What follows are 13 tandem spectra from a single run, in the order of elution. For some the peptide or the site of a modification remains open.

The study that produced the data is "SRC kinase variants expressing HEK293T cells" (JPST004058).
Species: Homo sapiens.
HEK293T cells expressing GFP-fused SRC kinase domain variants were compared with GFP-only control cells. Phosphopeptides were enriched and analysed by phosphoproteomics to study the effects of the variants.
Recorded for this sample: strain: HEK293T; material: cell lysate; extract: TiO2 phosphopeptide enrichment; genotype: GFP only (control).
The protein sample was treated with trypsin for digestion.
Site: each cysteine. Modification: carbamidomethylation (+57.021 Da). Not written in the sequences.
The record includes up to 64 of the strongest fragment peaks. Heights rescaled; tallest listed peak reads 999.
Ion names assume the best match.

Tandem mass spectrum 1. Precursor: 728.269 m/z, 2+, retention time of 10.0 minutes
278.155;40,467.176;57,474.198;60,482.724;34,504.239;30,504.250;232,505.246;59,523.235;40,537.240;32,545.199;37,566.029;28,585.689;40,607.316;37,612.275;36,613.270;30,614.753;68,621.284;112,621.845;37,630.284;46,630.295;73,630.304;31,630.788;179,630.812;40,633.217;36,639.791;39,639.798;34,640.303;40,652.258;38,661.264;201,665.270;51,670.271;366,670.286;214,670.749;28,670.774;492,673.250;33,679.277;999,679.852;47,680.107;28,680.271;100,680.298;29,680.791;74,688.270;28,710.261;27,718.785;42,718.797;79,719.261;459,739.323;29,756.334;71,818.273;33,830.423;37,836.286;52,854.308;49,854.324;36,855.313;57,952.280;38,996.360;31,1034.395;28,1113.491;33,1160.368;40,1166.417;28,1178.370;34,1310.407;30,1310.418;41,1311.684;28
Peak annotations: 278.16 -> y2 +MK, 504.25 -> y4 +PE, 585.69 -> y10^2, 952.28 -> b8, 1178.37 -> b10 +PE, 614.75 -> y11-H3PO4^2, 854.31 -> b8-H3PO4, 1160.37 -> b10-H2O, 679.28 -> precursor-H3PO4^2, 719.26 -> precursor-H2O^2
Putative peptide: ERS(+79.97)SSASS(+79.97)PEMK - 0.20; else ERSSS(+79.97)ASS(+79.97)PEMK - 0.15; else ERSS(+79.97)SASS(+79.97)PEMK - 0.15; else ERS(+79.97)SSAS(+79.97)SPEMK - 0.10; else another sequence or form - 0.40
Measured neutral mass: 1454.523 Da

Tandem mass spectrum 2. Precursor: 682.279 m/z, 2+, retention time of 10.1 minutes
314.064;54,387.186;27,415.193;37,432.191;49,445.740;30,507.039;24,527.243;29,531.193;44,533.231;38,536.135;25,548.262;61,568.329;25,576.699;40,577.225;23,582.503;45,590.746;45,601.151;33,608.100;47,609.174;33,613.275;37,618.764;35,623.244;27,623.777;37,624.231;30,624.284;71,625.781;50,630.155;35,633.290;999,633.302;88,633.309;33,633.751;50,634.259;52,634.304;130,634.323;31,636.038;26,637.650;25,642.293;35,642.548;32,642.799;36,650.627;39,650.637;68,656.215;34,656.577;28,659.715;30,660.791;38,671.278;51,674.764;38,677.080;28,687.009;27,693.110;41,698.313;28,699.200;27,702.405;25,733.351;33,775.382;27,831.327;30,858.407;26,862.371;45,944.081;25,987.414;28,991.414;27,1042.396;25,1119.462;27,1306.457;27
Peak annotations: 831.33 -> y6, 987.41 -> y7 +R, 533.23 -> b5, 387.19 -> y3-NH3, 733.35 -> y6-H3PO4, 862.37 -> b8-H3PO4, 1119.46 -> b10-H3PO4, 633.29 -> precursor-H3PO4^2
Putative peptide: SDSSRPYS(+79.97)QEK - 0.85; else another sequence or form - 0.15
Modified residues: phosphorylation on S8; Protein's organism: Homo sapiens; Measured neutral mass: 1362.543 Da; Order not fixed by the main ion series: S1-S4, P6-K11

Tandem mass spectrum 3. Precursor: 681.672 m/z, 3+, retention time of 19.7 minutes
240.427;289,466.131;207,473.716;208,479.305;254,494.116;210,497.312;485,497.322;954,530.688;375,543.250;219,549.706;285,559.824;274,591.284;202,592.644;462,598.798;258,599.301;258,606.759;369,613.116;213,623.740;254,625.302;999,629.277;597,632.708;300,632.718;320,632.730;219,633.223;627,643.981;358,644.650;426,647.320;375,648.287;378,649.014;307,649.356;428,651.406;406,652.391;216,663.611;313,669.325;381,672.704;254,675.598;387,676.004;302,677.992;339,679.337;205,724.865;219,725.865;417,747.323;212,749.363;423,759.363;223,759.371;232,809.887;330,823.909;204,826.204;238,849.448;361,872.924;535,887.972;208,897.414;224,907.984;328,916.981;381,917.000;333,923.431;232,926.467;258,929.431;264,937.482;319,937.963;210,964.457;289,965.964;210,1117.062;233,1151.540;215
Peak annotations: 497.32 -> y4, 749.36 -> y6 +AT(+79.97), 759.36 -> y13^2, 872.92 -> y15^2 +QV, 643.98 -> y17^3 +GQ, 926.47 -> b8, 651.41 -> y6-H3PO4, 473.72 -> y8-NH3^2, 887.97 -> y16-H3PO4^2, 724.87 -> b14-H3PO4^2, 649.01 -> precursor-H3PO4^3, 676.00 -> precursor-NH3^3
Putative peptide: IGQQVDREPGDVAT(+79.97)PPRK - 0.90
Modified residues: phosphorylation on T14; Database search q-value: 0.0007; Protein's organism: Homo sapiens; Measured neutral mass: 2041.994 Da; Order not fixed by the main ion series: G2-Q3, Q4-V5, D6-E8, P9-V12, A13-T14, P15-K18

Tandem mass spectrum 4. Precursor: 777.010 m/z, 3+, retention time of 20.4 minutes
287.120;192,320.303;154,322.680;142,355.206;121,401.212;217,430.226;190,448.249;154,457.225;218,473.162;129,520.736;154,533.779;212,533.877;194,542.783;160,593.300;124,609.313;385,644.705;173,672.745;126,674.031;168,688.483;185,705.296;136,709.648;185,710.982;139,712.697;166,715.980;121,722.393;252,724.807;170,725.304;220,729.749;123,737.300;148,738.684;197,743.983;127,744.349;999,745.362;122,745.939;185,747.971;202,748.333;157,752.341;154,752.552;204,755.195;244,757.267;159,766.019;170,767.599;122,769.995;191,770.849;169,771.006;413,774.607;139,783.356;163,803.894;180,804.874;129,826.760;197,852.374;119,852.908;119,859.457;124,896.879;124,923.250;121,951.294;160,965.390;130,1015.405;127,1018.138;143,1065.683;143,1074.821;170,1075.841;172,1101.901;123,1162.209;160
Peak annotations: 401.21 -> y3 +PER, 609.31 -> y5 +AH, 722.39 -> y6 +I, 859.46 -> y7 +H, 430.23 -> y7^2, 542.78 -> y9^2 +PQ, 533.78 -> y9-H2O^2, 725.30 -> y12-H2O^2, 744.35 -> precursor-H3PO4^3, 771.01 -> precursor-H2O^3
Putative peptide: S(+79.97)PSGLRSPSES(+79.97)PQHIAHPER - 0.30; else S(+79.97)PSGLRS(+79.97)PSESPQHIAHPER - 0.15; else SPSGLRS(+79.97)PSES(+79.97)PQHIAHPER - 0.15; else SPS(+79.97)GLRSPSES(+79.97)PQHIAHPER - 0.05; else another sequence or form - 0.35
Measured neutral mass: 2328.008 Da

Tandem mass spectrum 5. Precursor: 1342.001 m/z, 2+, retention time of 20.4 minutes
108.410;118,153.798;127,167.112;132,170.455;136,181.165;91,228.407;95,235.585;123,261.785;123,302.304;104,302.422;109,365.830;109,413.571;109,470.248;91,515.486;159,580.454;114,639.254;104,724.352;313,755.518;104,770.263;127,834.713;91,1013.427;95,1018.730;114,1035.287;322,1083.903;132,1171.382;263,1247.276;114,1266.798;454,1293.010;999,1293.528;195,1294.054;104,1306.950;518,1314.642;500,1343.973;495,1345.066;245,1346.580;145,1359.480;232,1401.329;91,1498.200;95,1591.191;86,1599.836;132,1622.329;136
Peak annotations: 1314.64 -> y11, 1035.29 -> b8, 1083.90 -> b19-H3PO4^2, 1293.01 -> precursor-H3PO4^2
Putative peptide: RGS(+79.97)QS(+79.97)DEDSCSLHSQTLSEDER - 0.20; else RGSQS(+79.97)DEDSCSLHSQTLS(+79.97)EDER - 0.05; else another sequence or form - 0.75
Measured neutral mass: 2681.987 Da

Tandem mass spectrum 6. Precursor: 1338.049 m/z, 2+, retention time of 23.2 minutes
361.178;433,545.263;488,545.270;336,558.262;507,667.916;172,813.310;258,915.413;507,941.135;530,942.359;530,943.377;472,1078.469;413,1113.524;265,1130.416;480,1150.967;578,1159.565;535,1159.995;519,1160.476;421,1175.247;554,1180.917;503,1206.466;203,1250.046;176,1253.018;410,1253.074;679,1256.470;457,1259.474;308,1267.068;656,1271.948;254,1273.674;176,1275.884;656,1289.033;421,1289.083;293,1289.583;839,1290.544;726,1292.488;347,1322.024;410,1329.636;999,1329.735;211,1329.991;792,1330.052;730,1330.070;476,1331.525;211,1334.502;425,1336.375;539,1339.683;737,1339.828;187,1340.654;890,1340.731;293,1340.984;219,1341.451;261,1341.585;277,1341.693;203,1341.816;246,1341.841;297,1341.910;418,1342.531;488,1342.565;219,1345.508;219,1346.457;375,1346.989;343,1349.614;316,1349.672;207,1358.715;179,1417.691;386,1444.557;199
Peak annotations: 361.18 -> y3 +EGR, 545.27 -> y5 +PS, 813.31 -> y7 +TS(+79.97), 942.36 -> y8 +E, 1259.47 -> y11 +TSE, 1444.56 -> y13 +NA, 915.41 -> b10, 1150.97 -> y22-NH3^2
Putative peptide: GNSVSANLGDNTTNATSEETS(+79.97)PSEGR - 0.80; else GNSVSANLGDNTTNATSEET(+79.97)SPSEGR - 0.05; else another sequence or form - 0.15
Protein's organism: Homo sapiens; Measured neutral mass: 2674.083 Da

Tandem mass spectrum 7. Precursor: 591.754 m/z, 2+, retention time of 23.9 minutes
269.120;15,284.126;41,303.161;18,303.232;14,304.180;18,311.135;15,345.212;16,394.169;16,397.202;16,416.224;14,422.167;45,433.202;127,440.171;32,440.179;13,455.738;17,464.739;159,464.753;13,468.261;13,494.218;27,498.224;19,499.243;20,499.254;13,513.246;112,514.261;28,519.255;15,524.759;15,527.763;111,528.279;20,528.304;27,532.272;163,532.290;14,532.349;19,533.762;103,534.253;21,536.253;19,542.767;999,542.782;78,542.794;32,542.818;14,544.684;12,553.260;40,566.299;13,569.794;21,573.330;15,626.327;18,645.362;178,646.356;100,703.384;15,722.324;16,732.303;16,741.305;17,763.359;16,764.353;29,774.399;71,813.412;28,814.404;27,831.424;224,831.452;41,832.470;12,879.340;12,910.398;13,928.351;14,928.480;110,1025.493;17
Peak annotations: 433.20 -> y3 +EER, 532.27 -> y4 +V, 645.36 -> y5 +I, 774.40 -> y6 +E, 831.42 -> y7 +G, 928.48 -> y8 +P, 464.74 -> y8^2, 879.34 -> b8, 514.26 -> y4-H2O, 813.41 -> y7-H2O, 814.40 -> y7-NH3, 455.74 -> y8-H2O^2, 499.25 -> y9-H3PO4^2, 311.14 -> b4-H3PO4, 440.18 -> b5-H3PO4, 553.26 -> b6-H3PO4, 732.30 -> b7-H2O, 910.40 -> b9-H3PO4, 542.77 -> precursor-H3PO4^2, 284.13 -> int(PGE)
Putative peptide: SS(+79.97)PGEIVEER - 0.90; else S(+79.97)SPGEIVEER - 0.05
Modified residues: phosphorylation on S2; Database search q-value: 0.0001; Protein's organism: Homo sapiens; Measured neutral mass: 1181.493 Da; Order not fixed by the main ion series: S1-S2, E9-R10

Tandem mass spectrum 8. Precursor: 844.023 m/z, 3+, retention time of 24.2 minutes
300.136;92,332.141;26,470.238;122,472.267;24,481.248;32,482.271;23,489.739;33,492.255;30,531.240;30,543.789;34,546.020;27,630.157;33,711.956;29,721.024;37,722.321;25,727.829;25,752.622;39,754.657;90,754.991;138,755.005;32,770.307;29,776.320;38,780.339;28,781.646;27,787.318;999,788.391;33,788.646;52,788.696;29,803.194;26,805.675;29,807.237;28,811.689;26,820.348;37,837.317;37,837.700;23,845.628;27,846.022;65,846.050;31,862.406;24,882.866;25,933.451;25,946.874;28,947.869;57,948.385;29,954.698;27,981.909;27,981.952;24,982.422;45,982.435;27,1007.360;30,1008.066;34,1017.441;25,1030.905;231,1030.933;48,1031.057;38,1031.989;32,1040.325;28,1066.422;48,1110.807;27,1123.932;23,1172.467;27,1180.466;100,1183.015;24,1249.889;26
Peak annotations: 1030.91 -> y19^2, 1066.42 -> y20^2 +A, 1180.47 -> y22^2 +PM, 787.32 -> y22^3, 470.24 -> b5, 770.31 -> y14-H3PO4^2, 981.91 -> y19-H3PO4^2, 1017.44 -> y20-H3PO4^2
Putative peptide: AVPMAPAPASPGSSNDSS(+79.97)ARS(+79.97)QER - 0.15; else AVPMAPAPASPGSSNDS(+79.97)SARS(+79.97)QER - 0.15; else AVPMAPAPASPGSSNDS(+79.97)S(+79.97)ARSQER - 0.10; else AVPMAPAPASPGS(+79.97)SNDSSARS(+79.97)QER - 0.10; else another sequence or form - 0.50
Measured neutral mass: 2529.047 Da

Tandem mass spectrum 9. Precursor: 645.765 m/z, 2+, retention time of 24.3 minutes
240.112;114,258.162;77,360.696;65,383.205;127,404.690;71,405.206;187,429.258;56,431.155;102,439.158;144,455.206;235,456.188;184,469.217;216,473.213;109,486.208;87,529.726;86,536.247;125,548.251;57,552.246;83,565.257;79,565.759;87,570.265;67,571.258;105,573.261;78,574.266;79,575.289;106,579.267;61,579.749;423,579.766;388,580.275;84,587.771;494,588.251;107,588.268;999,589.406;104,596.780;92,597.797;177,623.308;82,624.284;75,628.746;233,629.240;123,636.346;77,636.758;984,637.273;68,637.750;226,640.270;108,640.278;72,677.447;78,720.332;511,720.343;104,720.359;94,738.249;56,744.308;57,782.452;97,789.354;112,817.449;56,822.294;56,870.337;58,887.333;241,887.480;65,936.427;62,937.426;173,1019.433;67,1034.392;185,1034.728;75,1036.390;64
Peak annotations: 405.21 -> y3 +TER, 536.25 -> y4 +M, 720.33 -> y6 +PS, 887.33 -> y7 +S(+79.97), 1034.39 -> y8 +F, 789.35 -> y7-H3PO4, 936.43 -> y8-H3PO4, 473.21 -> b4-H3PO4, 570.27 -> b5-H3PO4, 738.25 -> b6-NH3, 596.78 -> precursor-H3PO4^2, 636.76 -> precursor-H2O^2
Putative peptide: QQFS(+79.97)PSMTER - 0.99
Modified residues: phosphorylation on S4; Protein's organism: Homo sapiens; Measured neutral mass: 1289.515 Da; Order not fixed by the main ion series: P5-S6, T8-R10

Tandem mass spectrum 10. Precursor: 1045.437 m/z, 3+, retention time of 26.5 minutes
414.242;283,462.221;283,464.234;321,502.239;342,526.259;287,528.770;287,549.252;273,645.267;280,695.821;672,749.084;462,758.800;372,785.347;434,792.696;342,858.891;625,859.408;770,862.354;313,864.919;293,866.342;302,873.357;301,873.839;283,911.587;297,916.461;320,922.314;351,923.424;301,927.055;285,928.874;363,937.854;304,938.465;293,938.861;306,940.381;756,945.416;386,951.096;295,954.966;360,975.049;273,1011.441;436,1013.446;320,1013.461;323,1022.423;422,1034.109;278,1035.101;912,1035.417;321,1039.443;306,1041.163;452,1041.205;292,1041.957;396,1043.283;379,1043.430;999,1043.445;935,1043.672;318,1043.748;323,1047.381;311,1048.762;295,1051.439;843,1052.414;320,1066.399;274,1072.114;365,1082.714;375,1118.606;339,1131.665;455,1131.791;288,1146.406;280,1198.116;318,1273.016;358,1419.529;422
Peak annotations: 462.22 -> y4, 549.25 -> y5 +S, 858.89 -> y16^2, 923.42 -> y17^2 +E, 937.85 -> b16^2, 1043.45 -> y19-H2O^2, 1039.44 -> precursor-H2O^3
Putative peptide: LQGEHS(+79.97)QNGEEEPETEPVGEESISDAEK - 0.60; else another sequence or form - 0.40
Measured neutral mass: 3133.289 Da

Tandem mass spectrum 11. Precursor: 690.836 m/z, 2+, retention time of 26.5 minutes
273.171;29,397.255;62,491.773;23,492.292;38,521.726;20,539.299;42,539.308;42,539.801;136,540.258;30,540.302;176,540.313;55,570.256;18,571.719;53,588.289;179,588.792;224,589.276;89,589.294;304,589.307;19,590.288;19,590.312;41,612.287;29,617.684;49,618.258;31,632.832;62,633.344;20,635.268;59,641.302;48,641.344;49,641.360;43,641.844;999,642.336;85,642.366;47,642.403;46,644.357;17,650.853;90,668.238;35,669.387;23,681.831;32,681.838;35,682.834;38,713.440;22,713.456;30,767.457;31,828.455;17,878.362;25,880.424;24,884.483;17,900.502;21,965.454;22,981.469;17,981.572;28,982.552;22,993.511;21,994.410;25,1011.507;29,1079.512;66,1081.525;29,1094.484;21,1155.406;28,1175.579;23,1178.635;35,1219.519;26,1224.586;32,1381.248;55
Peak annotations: 713.44 -> y6, 828.46 -> y7 +D, 1224.59 -> y11, 668.24 -> b6, 570.26 -> b6-H3PO4, 1011.51 -> b10-H3PO4, 641.84 -> precursor-H3PO4^2, 681.83 -> precursor-H2O^2
Putative peptide: RS(+79.97)ASADNLTLPR - 0.45; else RSAS(+79.97)ADNLTLPR - 0.45
Protein's organism: Homo sapiens; Measured neutral mass: 1379.657 Da

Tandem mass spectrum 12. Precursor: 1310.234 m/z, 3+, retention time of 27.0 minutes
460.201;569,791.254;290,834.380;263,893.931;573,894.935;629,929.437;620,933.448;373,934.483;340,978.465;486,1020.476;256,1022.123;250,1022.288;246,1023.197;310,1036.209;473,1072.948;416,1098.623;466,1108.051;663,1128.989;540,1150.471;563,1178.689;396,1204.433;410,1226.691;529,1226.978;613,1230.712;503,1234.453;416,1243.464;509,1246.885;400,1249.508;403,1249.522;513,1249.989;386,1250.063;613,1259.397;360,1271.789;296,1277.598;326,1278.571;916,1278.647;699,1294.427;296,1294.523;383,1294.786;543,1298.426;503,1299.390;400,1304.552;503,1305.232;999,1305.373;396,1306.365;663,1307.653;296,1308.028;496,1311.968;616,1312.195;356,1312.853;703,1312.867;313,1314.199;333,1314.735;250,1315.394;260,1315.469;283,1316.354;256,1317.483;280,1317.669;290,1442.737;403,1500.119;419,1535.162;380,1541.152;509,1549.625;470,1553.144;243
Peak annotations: 834.38 -> y8, 933.45 -> y9 +V, 1020.48 -> y10 +S, 1317.67 -> y13 +PSL, 893.93 -> y18^2, 929.44 -> y19^2 +A, 460.20 -> b5, 1249.51 -> b24^2, 1304.55 -> precursor-NH3^3
Putative peptide: AETASQSQRS(+79.97)PISDNSGCDAPGNSNPSLSVPSSAESEK - 0.30; else AETASQS(+79.97)QRSPISDNSGCDAPGNSNPSLSVPSSAESEK - 0.05; else AETASQSQRSPIS(+79.97)DNSGCDAPGNSNPSLSVPSSAESEK - 0.05; else AETAS(+79.97)QSQRSPISDNSGCDAPGNSNPSLSVPSSAESEK - 0.05; else another sequence or form - 0.55
Measured neutral mass: 3927.680 Da

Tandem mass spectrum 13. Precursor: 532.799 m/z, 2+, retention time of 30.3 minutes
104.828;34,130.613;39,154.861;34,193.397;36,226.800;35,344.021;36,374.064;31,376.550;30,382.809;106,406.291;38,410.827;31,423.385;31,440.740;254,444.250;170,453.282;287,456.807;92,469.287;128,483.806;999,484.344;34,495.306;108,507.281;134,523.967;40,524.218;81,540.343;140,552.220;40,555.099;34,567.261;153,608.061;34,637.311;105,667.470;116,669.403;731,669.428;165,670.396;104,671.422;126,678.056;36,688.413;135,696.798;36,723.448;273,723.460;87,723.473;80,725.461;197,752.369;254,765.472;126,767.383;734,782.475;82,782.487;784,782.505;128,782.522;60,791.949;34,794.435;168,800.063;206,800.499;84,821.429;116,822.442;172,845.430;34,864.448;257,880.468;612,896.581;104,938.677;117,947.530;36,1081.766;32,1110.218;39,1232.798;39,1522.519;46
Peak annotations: 567.26 -> y4, 767.38 -> y6 +SL, 880.47 -> y7 +L, 440.74 -> y7^2, 821.43 -> b7, 469.29 -> y4-H3PO4, 669.40 -> y6-H3PO4, 782.49 -> y7-H3PO4, 723.45 -> b7-H3PO4, 483.81 -> precursor-H3PO4^2
Putative peptide: ALLSLRS(+79.97)PK - 0.95
Modified residues: phosphorylation on S7; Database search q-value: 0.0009; Protein's organism: Homo sapiens; Measured neutral mass: 1063.583 Da; Order not fixed by the main ion series: A1-L2, S4-L5, R6-S7, P8-K9